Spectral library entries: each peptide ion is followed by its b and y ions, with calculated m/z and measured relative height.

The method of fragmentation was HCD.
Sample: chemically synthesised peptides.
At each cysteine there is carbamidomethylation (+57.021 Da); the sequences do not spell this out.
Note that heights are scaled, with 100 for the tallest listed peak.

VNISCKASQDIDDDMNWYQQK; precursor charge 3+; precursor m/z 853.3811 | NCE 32
147.113 11 y1
214.119 100 b2
275.171 17 y2
327.203 13 b3
387.202 3 b7²⁺
403.230 19 y3
414.235 6 b4
552.261 10 b10²⁺
566.293 44 y4
702.360 3 b6
752.373 24 y5
773.397 8 b7
781.344 3 b14²⁺
860.429 4 b8
866.416 24 y6
997.456 13 y7
1072.954 2 y17²⁺
1103.515 19 b10
1112.483 9 y8
1116.470 6 y18²⁺
1173.012 3 y19²⁺
1216.599 2 b11
1227.510 11 y9
1342.537 23 y10
1455.621 3 y11
1570.648 3 y12
1856.776 1 y15

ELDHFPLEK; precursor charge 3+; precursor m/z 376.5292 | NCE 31
147.113 100 y1
243.134 14 b2
243.650 21 y4²⁺
276.155 64 y2
317.184 3 y5²⁺
385.713 27 y6²⁺
389.239 57 y3
443.227 38 y7²⁺
486.292 78 y4
499.769 4 y8²⁺
633.361 53 y5

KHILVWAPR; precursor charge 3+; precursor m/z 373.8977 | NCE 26
136.589 2 y2²⁺
172.108 2 y3²⁺
175.119 12 y1
190.126 1 b3²⁺
246.668 5 b4²⁺
265.148 6 y4²⁺
266.161 11 b2
272.172 38 y2
296.202 3 b5²⁺
314.682 1 y5²⁺
343.209 52 y3
379.245 21 b3
389.242 2 b6²⁺
424.761 1 b7²⁺
492.329 31 b4
496.295 1 y8²⁺
529.288 100 y4
591.398 14 b5
628.357 15 y5
741.441 2 y6
777.477 2 b6

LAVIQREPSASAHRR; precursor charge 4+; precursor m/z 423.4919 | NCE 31
175.119 11 y1
185.128 13 b2
234.643 1 y3²⁺
270.162 1 y4²⁺
284.197 2 b3
294.495 1 y8³⁺
313.678 1 y5²⁺
331.220 1 y2
349.196 1 y6²⁺
389.543 2 y10³⁺
392.712 1 y7²⁺
432.229 12 y11³⁺
441.239 18 y8²⁺
468.279 1 y3
469.924 36 y12³⁺
502.946 100 y13³⁺
505.760 3 y9²⁺
526.625 100 y14³⁺
583.810 1 y10²⁺
626.348 4 y5
647.840 2 y11²⁺
697.385 3 y6
704.382 2 y12²⁺
881.470 1 y8

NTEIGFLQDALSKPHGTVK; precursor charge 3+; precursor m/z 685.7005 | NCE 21
147.113 2 y1
216.098 42 b2
345.140 22 b3
458.225 14 b4
515.246 2 b5
519.309 1 y10²⁺
576.822 1 y11²⁺
638.362 3 y6
640.852 5 y12²⁺
662.314 2 b6
697.394 11 y13²⁺
757.896 11 b14²⁺
770.928 13 y14²⁺
775.398 1 b7
799.438 100 y15²⁺
826.426 2 b15²⁺
853.489 1 y8
855.981 62 y16²⁺
903.457 1 b8
905.460 3 b17²⁺
920.502 64 y17²⁺
971.026 2 y18²⁺

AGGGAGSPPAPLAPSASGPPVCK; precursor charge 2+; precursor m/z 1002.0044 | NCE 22
147.113 1 y1
243.109 1 b4
307.143 2 y2
314.146 1 b5
371.167 1 b6
458.199 10 b7
503.265 1 y4
555.252 2 b8
600.317 3 y5
652.305 1 b9
657.339 2 y6
723.342 14 b10
724.882 1 y15²⁺
744.371 2 y7
773.408 100 y16²⁺
815.408 1 y8
816.924 3 y17²⁺
820.395 1 b11
845.435 4 y18²⁺
880.954 1 y19²⁺
902.440 1 y9
909.464 1 y20²⁺
933.479 4 b12
937.975 2 y21²⁺
966.486 1 y22²⁺
999.493 16 y10
1004.516 10 b13
1070.530 5 y11
1183.614 1 y12
1259.638 1 b16
1280.667 16 y13
1346.670 1 b17
1351.704 1 y14
1403.691 1 b18
1448.757 4 y15
1545.809 15 y16
1632.841 1 y17
1689.863 1 y18
1696.865 1 b21

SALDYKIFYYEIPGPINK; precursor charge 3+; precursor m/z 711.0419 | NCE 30
131.081 1 y2²⁺
147.113 5 y1
159.076 2 b2
261.156 9 y2
272.160 5 b3
313.187 29 y6²⁺
369.729 2 y7²⁺
387.187 3 b4
471.293 8 y4
528.314 10 y5
550.251 3 b5
625.367 100 y6
697.337 2 b11²⁺
738.451 7 y7
791.430 1 b7
791.437 1 y13²⁺
867.493 4 y8
938.498 5 b8
1030.557 4 y9
1101.562 5 b9
1264.625 2 b10
1340.688 3 y11
1393.667 9 b11

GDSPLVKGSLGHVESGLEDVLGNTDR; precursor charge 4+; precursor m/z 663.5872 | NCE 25
173.056 1 b2
175.119 4 y1
253.122 1 y4²⁺
260.088 1 b3
281.633 1 y5²⁺
290.146 1 y2
338.175 17 y6²⁺
387.709 2 y7²⁺
391.194 4 y3
445.222 1 y8²⁺
470.225 1 b5
505.237 13 y4
562.258 100 y5
569.293 4 b6
574.807 1 b12²⁺
588.304 3 b18³⁺
624.341 1 b13²⁺
626.646 6 b19³⁺
633.313 1 y18³⁺
638.312 1 y12²⁺
659.669 2 b20³⁺
675.342 45 y6
688.862 2 b14²⁺
697.364 1 b21³⁺
716.371 1 b22³⁺
732.378 2 b15²⁺
760.889 9 b16²⁺
774.410 3 y7
788.068 1 b24³⁺
817.431 16 b17²⁺
865.440 1 y25³⁺
881.952 10 b18²⁺
889.437 3 y8
939.466 68 b19²⁺
989.000 33 b20²⁺
1045.542 1 b21²⁺
1247.674 1 b13